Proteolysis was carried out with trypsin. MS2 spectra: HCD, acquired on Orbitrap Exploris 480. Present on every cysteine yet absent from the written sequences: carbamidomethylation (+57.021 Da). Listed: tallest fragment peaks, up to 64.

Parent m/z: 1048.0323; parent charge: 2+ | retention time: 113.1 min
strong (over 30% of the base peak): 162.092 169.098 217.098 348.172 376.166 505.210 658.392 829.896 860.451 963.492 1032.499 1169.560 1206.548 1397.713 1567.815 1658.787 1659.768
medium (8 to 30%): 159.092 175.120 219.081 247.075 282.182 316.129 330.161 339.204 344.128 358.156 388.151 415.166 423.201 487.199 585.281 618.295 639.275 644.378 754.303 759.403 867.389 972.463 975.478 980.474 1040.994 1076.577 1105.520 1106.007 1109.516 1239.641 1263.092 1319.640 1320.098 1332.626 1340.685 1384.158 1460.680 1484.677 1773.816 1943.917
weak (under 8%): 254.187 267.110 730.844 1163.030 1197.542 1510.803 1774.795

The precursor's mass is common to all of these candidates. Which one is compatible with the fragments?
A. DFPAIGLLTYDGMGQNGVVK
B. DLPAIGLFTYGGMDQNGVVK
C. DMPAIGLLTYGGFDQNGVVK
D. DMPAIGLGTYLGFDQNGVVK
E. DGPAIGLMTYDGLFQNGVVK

DMPAIGLGTYLGFDQNGVVK (D). Series b and y, matched ions: 1 for A, 2 for B, 10 for C, 12 for D and 4 for E.

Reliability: 0.99
Explained peaks: 644.378 y6, 759.403 y7, 963.492 y9, 1076.577 y10, 1239.641 y11, 1340.685 y12, 1397.713 y13, 1510.803 y14, 1567.815 y15, 247.075 b2, 344.128 b3, 415.166 b4, 219.081 a2